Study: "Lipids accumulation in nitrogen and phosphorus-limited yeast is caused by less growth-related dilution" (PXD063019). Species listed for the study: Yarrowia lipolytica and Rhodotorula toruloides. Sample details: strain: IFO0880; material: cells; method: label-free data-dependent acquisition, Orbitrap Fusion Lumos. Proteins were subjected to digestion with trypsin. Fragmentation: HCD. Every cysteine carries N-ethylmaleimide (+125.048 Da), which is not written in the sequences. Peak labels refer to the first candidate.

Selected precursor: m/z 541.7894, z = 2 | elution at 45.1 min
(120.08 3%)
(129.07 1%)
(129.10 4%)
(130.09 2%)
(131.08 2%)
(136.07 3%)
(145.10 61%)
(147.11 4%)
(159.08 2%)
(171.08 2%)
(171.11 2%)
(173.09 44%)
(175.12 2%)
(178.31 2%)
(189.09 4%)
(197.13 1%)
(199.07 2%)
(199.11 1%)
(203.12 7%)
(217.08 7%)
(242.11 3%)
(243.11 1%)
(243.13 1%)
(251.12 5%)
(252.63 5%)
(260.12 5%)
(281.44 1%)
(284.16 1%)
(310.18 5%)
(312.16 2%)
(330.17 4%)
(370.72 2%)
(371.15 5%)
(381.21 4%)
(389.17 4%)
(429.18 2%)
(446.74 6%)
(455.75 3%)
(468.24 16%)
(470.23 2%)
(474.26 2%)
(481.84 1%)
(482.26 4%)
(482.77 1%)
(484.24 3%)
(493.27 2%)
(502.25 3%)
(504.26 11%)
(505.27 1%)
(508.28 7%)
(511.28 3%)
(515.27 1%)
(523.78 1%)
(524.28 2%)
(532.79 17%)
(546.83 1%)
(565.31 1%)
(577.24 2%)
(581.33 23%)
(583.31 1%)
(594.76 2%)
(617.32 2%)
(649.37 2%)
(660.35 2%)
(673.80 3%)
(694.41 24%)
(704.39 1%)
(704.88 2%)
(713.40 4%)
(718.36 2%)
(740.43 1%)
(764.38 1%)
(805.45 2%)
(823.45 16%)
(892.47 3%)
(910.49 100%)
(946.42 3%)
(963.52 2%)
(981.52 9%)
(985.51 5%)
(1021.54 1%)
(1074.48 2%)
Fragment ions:
y1 +K: 147.11
y2 +Y: 310.18
y3 +A: 381.21
y4 +S: 468.24
y5 +L: 581.33
y6 +I: 694.41
y7 +E: 823.45
y8 +S: 910.49
y8++: 455.75
y9 +A: 981.52
b2 +TA: 173.09
b3 +S: 260.12
b4 +E: 389.17
b5 +I: 502.25
y1-H2O: 129.10
y1-NH3: 130.09
y7-H2O: 805.45
y8-H2O: 892.47
y8-H2O++: 446.74
y9-H2O: 963.52
y9-H2O++: 482.26
b3-H2O: 242.11
b4-H2O: 371.15
b5-H2O: 484.24
a2: 145.10
a5: 474.26
int. AS-CO: 131.08
int. AS: 159.08
int. SE-CO: 189.09
int. SE-H2O: 199.07
int. SE: 217.08
int. EI: 243.13
int. SEI-H2O: 312.16
int. SEI: 330.17
immonium Y: 136.07
Potential peptides:
1) TASEILSAYK (0.99)
Theoretical neutral mass: 1081.5655 Da
Explained intensity: 75%
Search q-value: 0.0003